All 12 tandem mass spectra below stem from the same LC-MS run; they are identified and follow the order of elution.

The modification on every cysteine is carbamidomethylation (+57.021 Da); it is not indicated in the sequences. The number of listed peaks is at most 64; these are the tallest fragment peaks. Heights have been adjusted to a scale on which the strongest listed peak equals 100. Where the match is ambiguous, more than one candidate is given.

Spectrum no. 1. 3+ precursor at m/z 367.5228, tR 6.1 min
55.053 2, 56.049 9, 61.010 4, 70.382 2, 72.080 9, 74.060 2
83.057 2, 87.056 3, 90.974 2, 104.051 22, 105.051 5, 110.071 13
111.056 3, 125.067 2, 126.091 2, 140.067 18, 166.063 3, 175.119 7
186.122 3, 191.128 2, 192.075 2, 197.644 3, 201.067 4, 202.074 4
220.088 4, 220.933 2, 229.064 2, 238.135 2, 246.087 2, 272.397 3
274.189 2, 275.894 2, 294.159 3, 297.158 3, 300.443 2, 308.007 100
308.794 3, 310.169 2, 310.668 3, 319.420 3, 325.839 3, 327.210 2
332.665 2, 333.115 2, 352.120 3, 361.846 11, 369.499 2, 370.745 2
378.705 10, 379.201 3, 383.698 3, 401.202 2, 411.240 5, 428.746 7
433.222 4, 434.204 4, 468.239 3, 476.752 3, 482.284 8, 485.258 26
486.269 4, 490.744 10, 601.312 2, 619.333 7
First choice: MNVHHAHVR
How sure: secure, 99%
Intensity explained: 34%
Peaks accounted for: 175.119 -> y1 | 274.189 -> y2 | 411.240 -> y3 | 482.284 -> y4 | 619.333 -> y5 | 310.169 -> y5++ | 378.705 -> y6++ | 485.258 -> y8++ | 246.087 -> b2 | 476.752 -> y8-NH3++ | 229.064 -> b2-NH3 | 361.846 -> parent-NH3+++ | 72.080 -> immonium V | 87.056 -> immonium N | 104.051 -> immonium M | 110.071 -> immonium H

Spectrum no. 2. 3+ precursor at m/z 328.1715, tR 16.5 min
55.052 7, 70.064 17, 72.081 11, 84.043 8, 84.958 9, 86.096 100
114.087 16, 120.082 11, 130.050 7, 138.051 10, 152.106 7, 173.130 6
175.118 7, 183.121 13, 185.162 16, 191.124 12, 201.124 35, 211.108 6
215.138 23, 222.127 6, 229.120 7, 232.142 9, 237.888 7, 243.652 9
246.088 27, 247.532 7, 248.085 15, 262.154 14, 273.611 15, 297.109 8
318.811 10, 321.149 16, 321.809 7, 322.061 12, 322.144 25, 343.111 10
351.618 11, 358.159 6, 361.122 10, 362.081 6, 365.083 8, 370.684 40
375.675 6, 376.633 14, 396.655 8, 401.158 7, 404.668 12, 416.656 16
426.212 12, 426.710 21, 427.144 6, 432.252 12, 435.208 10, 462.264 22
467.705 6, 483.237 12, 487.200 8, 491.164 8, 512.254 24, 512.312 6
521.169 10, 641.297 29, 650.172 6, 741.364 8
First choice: LEVEEAHR
How sure: secure, 99%
Intensity explained: 33%
Peaks accounted for: 175.118 -> y1 | 512.254 -> y4 | 641.297 -> y5 | 321.149 -> y5++ | 370.684 -> y6++ | 435.208 -> y7++ | 215.138 -> a2 | 358.159 -> int. EVE | 487.200 -> int. EVEE | 72.081 -> immonium V | 84.043 -> immonium E-H2O | 86.096 -> immonium L/I

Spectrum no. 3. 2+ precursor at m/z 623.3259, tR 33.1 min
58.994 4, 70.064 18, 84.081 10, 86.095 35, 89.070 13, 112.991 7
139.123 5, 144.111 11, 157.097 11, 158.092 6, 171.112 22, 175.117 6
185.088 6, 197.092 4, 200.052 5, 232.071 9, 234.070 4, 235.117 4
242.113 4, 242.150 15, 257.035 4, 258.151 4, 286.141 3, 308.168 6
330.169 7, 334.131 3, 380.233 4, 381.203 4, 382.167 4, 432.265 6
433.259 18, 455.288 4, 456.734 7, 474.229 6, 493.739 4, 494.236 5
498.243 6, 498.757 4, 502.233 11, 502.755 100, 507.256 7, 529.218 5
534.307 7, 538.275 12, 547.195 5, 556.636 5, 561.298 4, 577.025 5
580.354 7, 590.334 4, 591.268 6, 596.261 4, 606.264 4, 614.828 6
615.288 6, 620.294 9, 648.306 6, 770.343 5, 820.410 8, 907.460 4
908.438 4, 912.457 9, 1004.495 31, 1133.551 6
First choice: IGAPSSIEQSTR
How sure: secure, 99%
Intensity explained: 49%
Peaks accounted for: 175.117 -> y1 | 620.294 -> y5 | 820.410 -> y7 | 907.460 -> y8 | 1004.495 -> y9 | 502.755 -> y9++ | 538.275 -> y10++ | 171.112 -> b2 | 242.150 -> b3 | 158.092 -> y1-NH3 | 474.229 -> y4-NH3 | 493.739 -> y9-H2O++ | 494.236 -> y9-NH3++ | 70.064 -> immonium P | 86.095 -> immonium L/I

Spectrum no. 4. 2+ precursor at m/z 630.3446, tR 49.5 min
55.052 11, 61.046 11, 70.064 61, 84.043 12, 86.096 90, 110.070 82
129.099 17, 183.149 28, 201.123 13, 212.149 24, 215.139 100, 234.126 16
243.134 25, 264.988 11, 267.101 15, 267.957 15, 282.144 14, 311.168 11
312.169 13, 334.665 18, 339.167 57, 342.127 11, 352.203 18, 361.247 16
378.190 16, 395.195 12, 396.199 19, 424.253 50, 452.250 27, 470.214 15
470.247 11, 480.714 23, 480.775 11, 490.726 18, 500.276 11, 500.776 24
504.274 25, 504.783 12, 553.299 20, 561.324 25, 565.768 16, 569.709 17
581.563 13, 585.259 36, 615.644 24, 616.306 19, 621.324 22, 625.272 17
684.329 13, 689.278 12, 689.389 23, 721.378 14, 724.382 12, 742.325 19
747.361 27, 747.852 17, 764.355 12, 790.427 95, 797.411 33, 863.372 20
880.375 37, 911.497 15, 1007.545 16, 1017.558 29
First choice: EIGGLTQAETLK
How sure: secure, 99%
Intensity explained: 36%
Peaks accounted for: 361.247 -> y3 | 561.324 -> y5 | 689.389 -> y6 | 790.427 -> y7 | 480.775 -> y9++ | 1017.558 -> y10 | 243.134 -> b2 | 500.276 -> y10-H2O++ | 500.776 -> y10-NH3++ | 282.144 -> b3-H2O | 339.167 -> b4-H2O | 452.250 -> b5-H2O | 553.299 -> b6-H2O | 215.139 -> a2 | 86.096 -> immonium L/I

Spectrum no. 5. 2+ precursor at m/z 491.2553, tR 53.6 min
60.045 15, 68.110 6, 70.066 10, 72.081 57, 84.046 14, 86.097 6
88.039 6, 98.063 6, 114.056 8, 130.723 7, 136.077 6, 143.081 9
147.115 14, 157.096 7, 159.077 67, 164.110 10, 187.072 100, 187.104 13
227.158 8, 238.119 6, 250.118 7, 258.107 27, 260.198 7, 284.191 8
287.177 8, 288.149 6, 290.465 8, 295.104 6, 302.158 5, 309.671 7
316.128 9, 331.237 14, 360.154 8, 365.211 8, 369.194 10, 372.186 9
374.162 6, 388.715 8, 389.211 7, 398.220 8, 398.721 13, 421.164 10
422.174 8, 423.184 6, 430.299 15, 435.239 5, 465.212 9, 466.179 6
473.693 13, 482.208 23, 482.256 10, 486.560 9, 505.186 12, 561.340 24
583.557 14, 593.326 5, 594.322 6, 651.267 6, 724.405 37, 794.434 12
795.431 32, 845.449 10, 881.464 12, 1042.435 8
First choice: DAAYMVALK
How sure: secure, 99%
Intensity explained: 54%
Peaks accounted for: 147.115 -> y1 | 260.198 -> y2 | 331.237 -> y3 | 430.299 -> y4 | 561.340 -> y5 | 724.405 -> y6 | 795.431 -> y7 | 398.220 -> y7++ | 187.072 -> b2 | 258.107 -> b3 | 421.164 -> b4 | 88.039 -> a1 | 159.077 -> a2 | 482.256 -> parent-H2O++ | 143.081 -> int. AA | 465.212 -> int. AYMV | 72.081 -> immonium V | 86.097 -> immonium L/I | 136.077 -> immonium Y

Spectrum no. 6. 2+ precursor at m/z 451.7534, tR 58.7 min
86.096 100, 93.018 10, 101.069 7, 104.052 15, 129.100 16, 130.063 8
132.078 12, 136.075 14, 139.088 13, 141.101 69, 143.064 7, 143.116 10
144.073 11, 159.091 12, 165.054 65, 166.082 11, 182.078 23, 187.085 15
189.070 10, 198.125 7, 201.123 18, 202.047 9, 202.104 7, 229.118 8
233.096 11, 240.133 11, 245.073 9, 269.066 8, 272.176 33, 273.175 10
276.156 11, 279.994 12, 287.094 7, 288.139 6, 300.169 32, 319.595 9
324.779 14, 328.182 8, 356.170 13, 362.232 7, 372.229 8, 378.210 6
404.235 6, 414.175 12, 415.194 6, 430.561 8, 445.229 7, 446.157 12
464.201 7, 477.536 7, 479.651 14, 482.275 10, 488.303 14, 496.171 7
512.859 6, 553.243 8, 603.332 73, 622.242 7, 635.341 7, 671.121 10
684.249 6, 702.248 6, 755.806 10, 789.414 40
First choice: LWDIVEK
How sure: probable, 95%
Intensity explained: 35%
Peaks accounted for: 276.156 -> y2 | 488.303 -> y4 | 603.332 -> y5 | 789.414 -> y6 | 300.169 -> b2 | 415.194 -> b3 | 129.100 -> y1-H2O | 272.176 -> a2 | 328.182 -> int. DIV | 86.096 -> immonium L/I | 159.091 -> immonium W

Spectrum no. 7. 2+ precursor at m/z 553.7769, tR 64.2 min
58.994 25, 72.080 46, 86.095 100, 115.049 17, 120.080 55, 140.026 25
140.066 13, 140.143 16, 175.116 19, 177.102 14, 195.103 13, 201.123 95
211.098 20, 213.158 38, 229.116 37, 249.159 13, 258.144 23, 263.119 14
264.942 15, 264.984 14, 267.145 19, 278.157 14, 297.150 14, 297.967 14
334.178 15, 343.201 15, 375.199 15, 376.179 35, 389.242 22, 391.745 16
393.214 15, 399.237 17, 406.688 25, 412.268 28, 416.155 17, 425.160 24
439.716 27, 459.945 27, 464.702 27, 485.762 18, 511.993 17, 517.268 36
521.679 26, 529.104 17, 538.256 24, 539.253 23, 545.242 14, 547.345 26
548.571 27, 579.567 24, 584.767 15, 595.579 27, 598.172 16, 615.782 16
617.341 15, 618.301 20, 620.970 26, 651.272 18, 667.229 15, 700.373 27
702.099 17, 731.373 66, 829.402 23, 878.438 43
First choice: DLFDVEVNR
How sure: probable, 95%
Intensity explained: 35%
Peaks accounted for: 175.116 -> y1 | 517.268 -> y4 | 731.373 -> y6 | 878.438 -> y7 | 439.716 -> y7++ | 229.116 -> b2 | 376.179 -> b3 | 201.123 -> a2 | 72.080 -> immonium V | 86.095 -> immonium L/I | 120.080 -> immonium F

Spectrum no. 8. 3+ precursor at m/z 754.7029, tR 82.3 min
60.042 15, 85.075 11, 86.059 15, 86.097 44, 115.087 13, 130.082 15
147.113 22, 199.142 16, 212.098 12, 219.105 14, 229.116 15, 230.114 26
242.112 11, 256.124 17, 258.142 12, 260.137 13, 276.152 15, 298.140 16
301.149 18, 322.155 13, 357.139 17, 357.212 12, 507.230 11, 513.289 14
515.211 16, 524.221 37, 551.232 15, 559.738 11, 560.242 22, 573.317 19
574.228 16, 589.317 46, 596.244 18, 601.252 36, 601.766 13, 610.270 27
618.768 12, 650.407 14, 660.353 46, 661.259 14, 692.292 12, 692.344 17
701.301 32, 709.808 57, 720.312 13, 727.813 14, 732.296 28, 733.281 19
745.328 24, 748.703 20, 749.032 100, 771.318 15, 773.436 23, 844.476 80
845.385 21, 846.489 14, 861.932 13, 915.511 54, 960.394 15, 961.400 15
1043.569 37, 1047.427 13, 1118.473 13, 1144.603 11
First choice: HGESYSALDSATQAAIADVVEK
How sure: secure, 99%
Intensity explained: 70%
Peaks accounted for: 147.113 -> y1 | 276.152 -> y2 | 589.317 -> y5 | 660.353 -> y6 | 773.436 -> y7 | 844.476 -> y8 | 915.511 -> y9 | 1043.569 -> y10 | 1144.603 -> y11 | 574.228 -> b5 | 661.259 -> b6 | 732.296 -> b7 | 845.385 -> b8 | 960.394 -> b9 | 1047.427 -> b10 | 524.221 -> b10++ | 1118.473 -> b11 | 559.738 -> b11++ | 610.270 -> b12++ | 709.808 -> b14++ | 745.328 -> b15++ | 258.142 -> y2-H2O | 357.212 -> y3-H2O | 513.289 -> y10-H2O++ | 515.211 -> b10-H2O++ | 601.252 -> b12-H2O++ | 701.301 -> b14-NH3++ | 748.703 -> parent-H2O+++ | 749.032 -> parent-NH3+++ | 199.142 -> int. VV | 229.116 -> int. LD | 230.114 -> int. TQ | 301.149 -> int. ATQ | 86.097 -> immonium L/I | 961.400 -> b9 isotope

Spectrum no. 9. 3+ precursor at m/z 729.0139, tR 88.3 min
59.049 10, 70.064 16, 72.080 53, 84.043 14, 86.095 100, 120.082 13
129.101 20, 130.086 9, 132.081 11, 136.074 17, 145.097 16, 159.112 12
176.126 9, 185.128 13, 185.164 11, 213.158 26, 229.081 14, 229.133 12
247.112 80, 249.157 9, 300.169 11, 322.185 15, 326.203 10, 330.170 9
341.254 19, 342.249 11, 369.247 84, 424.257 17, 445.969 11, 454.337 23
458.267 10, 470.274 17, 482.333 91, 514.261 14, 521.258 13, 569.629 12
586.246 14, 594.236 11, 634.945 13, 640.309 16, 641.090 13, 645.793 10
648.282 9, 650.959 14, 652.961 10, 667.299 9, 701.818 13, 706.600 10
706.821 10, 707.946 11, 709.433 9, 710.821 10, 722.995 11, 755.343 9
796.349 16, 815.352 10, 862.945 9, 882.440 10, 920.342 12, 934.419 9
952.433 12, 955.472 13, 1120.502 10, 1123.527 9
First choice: SGVEIEGDYLGLGVETDEFR
How sure: probable, 90%
Intensity explained: 23%
Peaks accounted for: 322.185 -> y2 | 667.299 -> y5 | 796.349 -> y6 | 952.433 -> y8 | 1120.502 -> b11 | 934.419 -> y8-H2O | 72.080 -> immonium V | 84.043 -> immonium E-H2O | 86.095 -> immonium L/I | 120.082 -> immonium F | 136.074 -> immonium Y

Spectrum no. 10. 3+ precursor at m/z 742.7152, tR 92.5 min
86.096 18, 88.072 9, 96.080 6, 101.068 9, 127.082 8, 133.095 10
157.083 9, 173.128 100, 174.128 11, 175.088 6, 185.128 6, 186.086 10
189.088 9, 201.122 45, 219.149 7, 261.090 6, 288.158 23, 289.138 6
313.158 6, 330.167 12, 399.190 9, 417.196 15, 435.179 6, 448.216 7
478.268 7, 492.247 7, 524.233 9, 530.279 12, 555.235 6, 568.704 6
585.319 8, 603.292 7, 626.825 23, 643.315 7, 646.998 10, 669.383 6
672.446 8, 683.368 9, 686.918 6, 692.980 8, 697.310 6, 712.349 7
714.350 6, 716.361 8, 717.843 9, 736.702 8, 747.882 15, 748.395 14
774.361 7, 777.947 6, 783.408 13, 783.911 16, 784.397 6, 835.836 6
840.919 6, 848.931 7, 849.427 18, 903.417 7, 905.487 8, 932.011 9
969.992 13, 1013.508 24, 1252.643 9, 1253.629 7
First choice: TVSELMAELPEGCHLALLSR
How sure: probable, 90%
Intensity explained: 57%
Peaks accounted for: 672.446 -> y6 | 1252.643 -> y11 | 626.825 -> y11++ | 683.368 -> y12++ | 747.882 -> y13++ | 783.408 -> y14++ | 848.931 -> y15++ | 905.487 -> y16++ | 969.992 -> y17++ | 646.998 -> y17+++ | 1013.508 -> y18++ | 201.122 -> b2 | 288.158 -> b3 | 417.196 -> b4 | 530.279 -> b5 | 399.190 -> b4-H2O | 643.315 -> b6-H2O | 714.350 -> b7-H2O | 173.128 -> a2 | 736.702 -> parent-H2O+++ | 185.128 -> int. LA | 330.167 -> int. SEL | 86.096 -> immonium L/I | 783.911 -> y14++ isotope

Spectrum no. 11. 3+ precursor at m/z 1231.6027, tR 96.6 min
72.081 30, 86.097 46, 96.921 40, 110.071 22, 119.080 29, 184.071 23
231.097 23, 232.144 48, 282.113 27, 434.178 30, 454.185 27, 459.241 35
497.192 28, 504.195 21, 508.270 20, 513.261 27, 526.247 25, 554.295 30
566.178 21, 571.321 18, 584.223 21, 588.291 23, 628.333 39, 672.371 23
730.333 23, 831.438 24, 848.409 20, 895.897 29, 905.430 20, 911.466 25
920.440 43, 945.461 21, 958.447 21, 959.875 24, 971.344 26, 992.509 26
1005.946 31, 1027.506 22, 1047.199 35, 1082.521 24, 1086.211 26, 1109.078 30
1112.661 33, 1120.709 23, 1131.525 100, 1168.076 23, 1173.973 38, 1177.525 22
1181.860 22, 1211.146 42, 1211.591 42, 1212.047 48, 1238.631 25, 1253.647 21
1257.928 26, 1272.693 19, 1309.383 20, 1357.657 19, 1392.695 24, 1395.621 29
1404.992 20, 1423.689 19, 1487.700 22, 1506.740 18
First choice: ADIGTINYGGPLVGSGLVSNDEGYIVGEDTTGPELGR
How sure: probable, 90%
Intensity explained: 28%
Peaks accounted for: 232.144 -> y2 | 571.321 -> y5 | 628.333 -> y6 | 945.461 -> y9 | 1131.525 -> y11 | 1506.740 -> y14 | 1211.591 -> y24++ | 848.409 -> b8 | 905.430 -> b9 | 554.295 -> y5-NH3 | 895.897 -> y17-NH3++ | 1357.657 -> y27-NH3++ | 1253.647 -> b13-H2O | 72.081 -> immonium V | 86.097 -> immonium L/I

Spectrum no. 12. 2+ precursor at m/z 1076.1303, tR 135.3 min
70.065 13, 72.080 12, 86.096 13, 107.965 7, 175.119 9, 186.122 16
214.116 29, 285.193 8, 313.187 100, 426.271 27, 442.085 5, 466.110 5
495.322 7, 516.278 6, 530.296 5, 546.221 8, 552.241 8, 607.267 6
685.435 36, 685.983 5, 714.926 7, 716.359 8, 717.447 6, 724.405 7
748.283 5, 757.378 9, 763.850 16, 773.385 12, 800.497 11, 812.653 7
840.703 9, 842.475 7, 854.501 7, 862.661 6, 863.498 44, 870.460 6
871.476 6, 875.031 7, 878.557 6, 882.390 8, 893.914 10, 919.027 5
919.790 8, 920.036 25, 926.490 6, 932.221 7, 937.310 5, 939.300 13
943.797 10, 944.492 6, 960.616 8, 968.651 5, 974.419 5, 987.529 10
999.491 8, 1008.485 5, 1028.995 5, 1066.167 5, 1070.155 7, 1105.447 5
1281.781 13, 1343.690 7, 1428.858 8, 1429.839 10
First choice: NVVIPEAFPGILTGTILALGR
How sure: probable, 90%
Intensity explained: 50%
Peaks accounted for: 175.119 -> y1 | 800.497 -> y8 | 1281.781 -> y13 | 1428.858 -> y14 | 714.926 -> y14++ | 863.498 -> y17++ | 920.036 -> y18++ | 214.116 -> b2 | 313.187 -> b3 | 426.271 -> b4 | 870.460 -> b8 | 854.501 -> y17-H2O++ | 186.122 -> a2 | 285.193 -> a3 | 842.475 -> a8 | 70.065 -> immonium P | 72.080 -> immonium V | 86.096 -> immonium L/I

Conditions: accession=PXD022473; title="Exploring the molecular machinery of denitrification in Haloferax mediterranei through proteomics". Species: Haloferax mediterranei ATCC 33500. The sample: strain: R-4 (ATCC 33500); material: membrane fraction (detergent micelles); genotype: wild type; treatment: anaerobic with 50 mM nitrate (denitrifying); time: 6 days anaerobic incubation; medium: 20% salt water with 0.5% yeast extract; extract: Triton X-100 solubilised membrane proteins; method: reversed-phase peptide LC, positive ESI QTOF, Auto MS/MS. The digestion used trypsin. The spectra were recorded with CID fragmentation.